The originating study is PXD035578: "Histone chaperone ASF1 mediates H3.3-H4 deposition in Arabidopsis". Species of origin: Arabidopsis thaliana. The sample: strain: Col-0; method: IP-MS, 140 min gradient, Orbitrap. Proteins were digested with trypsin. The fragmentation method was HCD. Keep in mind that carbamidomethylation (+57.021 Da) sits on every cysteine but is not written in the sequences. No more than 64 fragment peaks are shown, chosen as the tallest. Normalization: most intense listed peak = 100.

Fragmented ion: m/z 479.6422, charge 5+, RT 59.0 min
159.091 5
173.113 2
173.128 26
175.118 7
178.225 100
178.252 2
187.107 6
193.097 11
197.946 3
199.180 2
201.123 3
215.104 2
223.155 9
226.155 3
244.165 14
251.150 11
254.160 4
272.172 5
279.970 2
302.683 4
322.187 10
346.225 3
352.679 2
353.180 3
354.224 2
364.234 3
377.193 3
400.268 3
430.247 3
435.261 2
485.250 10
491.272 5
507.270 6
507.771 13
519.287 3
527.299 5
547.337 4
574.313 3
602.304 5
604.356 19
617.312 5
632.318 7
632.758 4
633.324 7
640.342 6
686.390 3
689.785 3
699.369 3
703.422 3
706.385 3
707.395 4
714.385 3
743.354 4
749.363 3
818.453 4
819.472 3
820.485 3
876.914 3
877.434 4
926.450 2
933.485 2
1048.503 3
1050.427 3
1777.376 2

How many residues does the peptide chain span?
Number of residues: 21.

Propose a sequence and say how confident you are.
SILNDVARPHNEDDDVGFKPR
Conf.: high
Alternatives: -

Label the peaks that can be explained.
173.128: a2
175.118: y1
201.123: b2
254.160: y2-H2O
272.172: y2
302.683: y5²⁺
400.268: y3
547.337: y4
604.356: y5
686.390: y6-NH3
703.422: y6
818.453: y7
876.914: y15²⁺
926.450: y16²⁺
933.485: y8
1048.503: y9
Likely also present: HLLYWPK (2+), giving y2 244.165, b2 251.150, b3 364.234, y3 430.247, b4 527.299, y6 819.472